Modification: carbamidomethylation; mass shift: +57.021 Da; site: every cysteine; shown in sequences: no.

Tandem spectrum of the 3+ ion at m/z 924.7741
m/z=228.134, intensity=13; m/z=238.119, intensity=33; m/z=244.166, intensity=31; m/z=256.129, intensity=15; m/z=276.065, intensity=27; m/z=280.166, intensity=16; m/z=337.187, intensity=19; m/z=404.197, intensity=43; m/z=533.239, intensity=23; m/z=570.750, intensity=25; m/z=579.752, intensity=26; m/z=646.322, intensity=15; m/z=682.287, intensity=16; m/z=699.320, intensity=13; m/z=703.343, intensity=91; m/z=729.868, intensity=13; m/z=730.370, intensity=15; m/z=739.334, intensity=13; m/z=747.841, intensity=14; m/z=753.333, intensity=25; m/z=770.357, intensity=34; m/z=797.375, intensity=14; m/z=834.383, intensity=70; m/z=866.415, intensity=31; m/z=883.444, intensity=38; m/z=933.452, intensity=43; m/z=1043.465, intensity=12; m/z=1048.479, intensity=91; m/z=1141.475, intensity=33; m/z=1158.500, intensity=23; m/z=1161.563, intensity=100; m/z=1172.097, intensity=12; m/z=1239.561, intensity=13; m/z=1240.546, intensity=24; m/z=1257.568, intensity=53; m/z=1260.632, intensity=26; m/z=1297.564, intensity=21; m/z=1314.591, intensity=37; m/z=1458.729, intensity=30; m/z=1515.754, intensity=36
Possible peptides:
1) QFTHNAALCDVGPTVLDVMGLECPK (0.99)
Modifications: only the fixed ones
Formula: C119H190N32O38S3
Bond coverage: 17 of 24
Species: Nematostella vectensis
Matched peaks:
  238.119 GPT-H2O internal
  244.166 y(2)
  256.129 GPT internal
  276.065 CD internal
  404.197 y(3)
  533.239 y(4)
  570.750 b(10)-H2O 2+
  579.752 b(10) 2+
  646.322 y(5)
  682.287 b(6)-NH3
  699.320 b(6)
  703.343 y(6)
  729.868 y(13) 2+
  730.370 y(13) 2+ M+1
  747.841 b(14)-H2O 2+
  753.333 b(7)-NH3
  770.357 b(7)
  797.375 b(15)-H2O 2+
  834.383 y(7)
  866.415 b(8)-NH3
  883.444 b(8)
  933.452 y(8)
  1043.465 b(9)
  1048.479 y(9)
  1141.475 b(10)-NH3
  1158.500 b(10)
  1161.563 y(10)
  1239.561 b(11)-H2O
  1240.546 b(11)-NH3
  1257.568 b(11)
  1260.632 y(11)
  1297.564 b(12)-NH3
  1314.591 b(12)
  1458.729 y(13)
  1515.754 y(14)

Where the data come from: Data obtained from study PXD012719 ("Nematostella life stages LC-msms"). The sample under study is from Nematostella vectensis. Proteins were proteolysed with trypsin. The measurements used Q Exactive as the mass spectrometer and HCD for fragmentation.